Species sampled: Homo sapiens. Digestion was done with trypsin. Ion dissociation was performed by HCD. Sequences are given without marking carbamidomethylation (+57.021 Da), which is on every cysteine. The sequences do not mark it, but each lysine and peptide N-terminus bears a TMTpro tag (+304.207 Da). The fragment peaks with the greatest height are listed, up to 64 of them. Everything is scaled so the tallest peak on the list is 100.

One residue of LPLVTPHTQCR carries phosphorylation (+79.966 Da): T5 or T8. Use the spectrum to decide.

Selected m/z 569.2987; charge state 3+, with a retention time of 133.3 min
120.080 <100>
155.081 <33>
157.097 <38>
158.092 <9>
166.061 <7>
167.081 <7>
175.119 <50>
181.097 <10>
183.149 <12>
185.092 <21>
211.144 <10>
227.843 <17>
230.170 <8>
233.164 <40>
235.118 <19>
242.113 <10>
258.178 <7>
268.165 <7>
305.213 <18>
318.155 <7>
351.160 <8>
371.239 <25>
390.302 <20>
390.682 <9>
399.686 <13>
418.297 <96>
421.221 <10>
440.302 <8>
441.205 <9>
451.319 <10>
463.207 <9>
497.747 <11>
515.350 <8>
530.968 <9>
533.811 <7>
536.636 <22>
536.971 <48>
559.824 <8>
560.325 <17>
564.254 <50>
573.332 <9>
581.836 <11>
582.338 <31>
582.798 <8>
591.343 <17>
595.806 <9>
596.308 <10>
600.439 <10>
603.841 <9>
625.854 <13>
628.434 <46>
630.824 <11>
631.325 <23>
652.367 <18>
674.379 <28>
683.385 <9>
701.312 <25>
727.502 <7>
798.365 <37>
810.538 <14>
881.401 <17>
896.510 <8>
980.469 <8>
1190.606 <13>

Checked against y4 at 564.254, y5 at 701.312 and y6 at 798.365: T5 fits, no fit for T8. The site is T5, that is, LPLVT[+79.9663]PHTQCR.

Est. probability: 0.99
Explained peaks: 158.092 -> y1-NH3, 175.119 -> y1, 183.149 -> internal PL-CO, 211.144 -> internal PL, 235.118 -> internal PH, 305.213 -> cleaved tag, 351.160 -> y5++, 390.302 -> a1, 390.682 -> y6-H2O++, 399.686 -> y6++, 418.297 -> b1, 441.205 -> y7-H3PO4++, 463.207 -> y3, 515.350 -> b2, 536.636 -> prec-H3PO4+++, 564.254 -> y4, 595.806 -> y10-H3PO4++, 596.308 -> y10-H3PO4++ M+1, 600.439 -> a3, 628.434 -> b3, 701.312 -> y5, 727.502 -> b4, 798.365 -> y6, 810.538 -> b5-H3PO4, 881.401 -> y7-H3PO4, 980.469 -> y8-H3PO4, 1190.606 -> y10-H3PO4